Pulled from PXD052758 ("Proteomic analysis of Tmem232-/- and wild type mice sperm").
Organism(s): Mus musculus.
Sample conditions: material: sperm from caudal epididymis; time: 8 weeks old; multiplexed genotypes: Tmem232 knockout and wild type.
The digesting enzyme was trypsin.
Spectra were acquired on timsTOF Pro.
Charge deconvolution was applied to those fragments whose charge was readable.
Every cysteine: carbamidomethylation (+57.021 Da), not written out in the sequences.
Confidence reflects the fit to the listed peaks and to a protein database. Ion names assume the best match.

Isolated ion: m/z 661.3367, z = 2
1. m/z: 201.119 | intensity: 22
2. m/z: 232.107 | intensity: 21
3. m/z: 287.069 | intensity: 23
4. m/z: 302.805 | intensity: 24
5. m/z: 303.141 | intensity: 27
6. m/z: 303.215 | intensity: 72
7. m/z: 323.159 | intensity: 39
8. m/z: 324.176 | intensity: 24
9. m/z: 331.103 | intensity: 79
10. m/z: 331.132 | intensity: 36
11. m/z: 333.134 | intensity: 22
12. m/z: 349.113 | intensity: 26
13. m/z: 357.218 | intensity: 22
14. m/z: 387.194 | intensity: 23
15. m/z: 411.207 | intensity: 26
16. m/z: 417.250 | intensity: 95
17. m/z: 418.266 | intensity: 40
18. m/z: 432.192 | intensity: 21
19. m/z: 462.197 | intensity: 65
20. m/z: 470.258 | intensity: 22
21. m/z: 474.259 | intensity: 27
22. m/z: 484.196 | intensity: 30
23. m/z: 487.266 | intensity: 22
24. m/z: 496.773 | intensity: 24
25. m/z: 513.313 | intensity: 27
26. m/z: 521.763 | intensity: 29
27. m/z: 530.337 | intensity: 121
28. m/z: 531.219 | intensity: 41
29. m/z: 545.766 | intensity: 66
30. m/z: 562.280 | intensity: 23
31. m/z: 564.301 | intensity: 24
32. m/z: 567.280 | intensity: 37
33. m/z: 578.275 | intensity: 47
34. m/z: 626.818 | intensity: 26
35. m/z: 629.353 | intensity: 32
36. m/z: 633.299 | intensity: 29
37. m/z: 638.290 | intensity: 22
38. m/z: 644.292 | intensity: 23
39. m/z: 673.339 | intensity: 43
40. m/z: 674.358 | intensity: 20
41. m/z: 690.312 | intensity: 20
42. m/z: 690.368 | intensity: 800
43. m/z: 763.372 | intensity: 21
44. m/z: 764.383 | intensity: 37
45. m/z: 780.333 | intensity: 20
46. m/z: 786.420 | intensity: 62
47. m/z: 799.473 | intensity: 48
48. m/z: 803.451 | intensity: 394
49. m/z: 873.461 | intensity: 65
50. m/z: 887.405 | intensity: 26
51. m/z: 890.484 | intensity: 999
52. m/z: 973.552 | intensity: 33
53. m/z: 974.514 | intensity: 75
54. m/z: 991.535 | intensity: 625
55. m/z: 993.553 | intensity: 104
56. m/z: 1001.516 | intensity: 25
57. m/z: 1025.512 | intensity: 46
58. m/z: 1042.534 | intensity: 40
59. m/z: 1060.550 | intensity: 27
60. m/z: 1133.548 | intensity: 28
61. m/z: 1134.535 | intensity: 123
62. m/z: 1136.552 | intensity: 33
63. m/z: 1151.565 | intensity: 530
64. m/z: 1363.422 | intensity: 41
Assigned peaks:
mz,ion
303.22,y2
417.25,y3
530.34,y4
690.37,y5
803.45,y6
890.48,y7
991.54,y8
1151.57,y9
432.19,b4
513.31,y4-NH3
673.34,y5-NH3
786.42,y6-NH3
873.46,y7-NH3
974.51,y8-NH3
487.27,y8-H2O++
1133.55,y9-H2O
1134.54,y9-NH3
567.28,y9-H2O++
887.41,b8-H2O
462.20,internal-CTSI
Best candidate: AVCTSICINKR (99%)
Modifications: only the fixed ones
Molecular formula: C53H96N18O17S2
Error: -4.1 ppm
Share of listed intensity explained: 75%
Bonds covered: 8 of 10
Source protein: WAP four-disulfide core domain protein 6B (Wfdc6b, F6ULY1)
Residues the ladder does not order: A1-V2, K10-R11